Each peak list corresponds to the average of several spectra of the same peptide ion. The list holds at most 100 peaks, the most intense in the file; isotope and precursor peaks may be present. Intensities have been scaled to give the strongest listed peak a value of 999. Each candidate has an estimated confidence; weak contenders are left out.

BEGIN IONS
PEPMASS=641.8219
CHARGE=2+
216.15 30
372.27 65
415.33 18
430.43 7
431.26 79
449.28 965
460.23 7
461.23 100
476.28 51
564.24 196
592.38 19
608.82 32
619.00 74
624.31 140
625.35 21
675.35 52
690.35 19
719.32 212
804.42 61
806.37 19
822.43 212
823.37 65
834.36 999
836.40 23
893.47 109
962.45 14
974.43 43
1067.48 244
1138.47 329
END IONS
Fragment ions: b1+ at 216.15, b3-H2O+ at 372.27, y3-H2O+ at 431.26, y3+ at 449.28, b4+ at 461.23, y4+ at 564.24, y5-H2O+ at 675.35, b6+ at 719.32, y6-H2O+ at 804.42, y6+ at 822.43, y6+ iso1 at 823.37, b7+ at 834.36, y7+ at 893.47, y8-H2O+ at 962.45, b9-H2O+ at 974.43, y9+ at 1067.48
Peptide: [+144.1021]-ASSAEEDGTK[+144.1021] 0.99
PTMs: an iTRAQ 4-plex tag on the N-terminus and an iTRAQ 4-plex tag on K10; Elemental formula: C46[13C]6H87N13[15N]2O22; Theoretical neutral mass: 1281.6292 Da; Share of listed intensity explained: 82%; Species: Arabidopsis thaliana

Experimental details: This sample is of Arabidopsis thaliana origin. Note that fragmentation was by CID. Expect fragment mass errors of up to 0.5 m/z.